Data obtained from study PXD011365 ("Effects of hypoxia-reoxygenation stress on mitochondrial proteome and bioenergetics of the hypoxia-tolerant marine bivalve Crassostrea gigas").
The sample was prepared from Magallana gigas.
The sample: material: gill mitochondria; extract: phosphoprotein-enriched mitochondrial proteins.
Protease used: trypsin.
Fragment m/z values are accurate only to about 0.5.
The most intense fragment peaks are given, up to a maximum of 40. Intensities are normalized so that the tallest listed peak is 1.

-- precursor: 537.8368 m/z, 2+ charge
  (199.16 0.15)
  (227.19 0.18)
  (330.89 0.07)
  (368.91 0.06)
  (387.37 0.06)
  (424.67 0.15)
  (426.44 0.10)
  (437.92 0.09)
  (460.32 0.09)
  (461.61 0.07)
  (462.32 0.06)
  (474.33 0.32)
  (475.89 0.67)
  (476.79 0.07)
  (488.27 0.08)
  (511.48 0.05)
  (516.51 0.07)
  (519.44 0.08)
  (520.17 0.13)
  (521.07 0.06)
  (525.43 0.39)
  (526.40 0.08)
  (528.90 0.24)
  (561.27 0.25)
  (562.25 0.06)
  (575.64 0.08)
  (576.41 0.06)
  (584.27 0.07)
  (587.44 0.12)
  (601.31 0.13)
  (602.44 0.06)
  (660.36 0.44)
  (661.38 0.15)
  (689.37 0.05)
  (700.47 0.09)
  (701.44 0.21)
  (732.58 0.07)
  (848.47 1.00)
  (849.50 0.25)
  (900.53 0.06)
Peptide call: ILFNLSLVR (prob. 0.99)
Theoretical neutral mass: 1073.6597 Da
Explained intensity: 49%
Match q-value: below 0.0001
Measured neutral mass: 1073.659 Da
Identified fragments:
199.16	a2
227.19	b2
387.37	y3
424.67	y7++
460.32	a4
474.33	y4
488.27	b4
528.90	prec-H2O++
584.27	b5-NH3
587.44	y5
601.31	b5
602.44	b5 isotope
701.44	y6
848.47	y7
849.50	y7 isotope
900.53	b8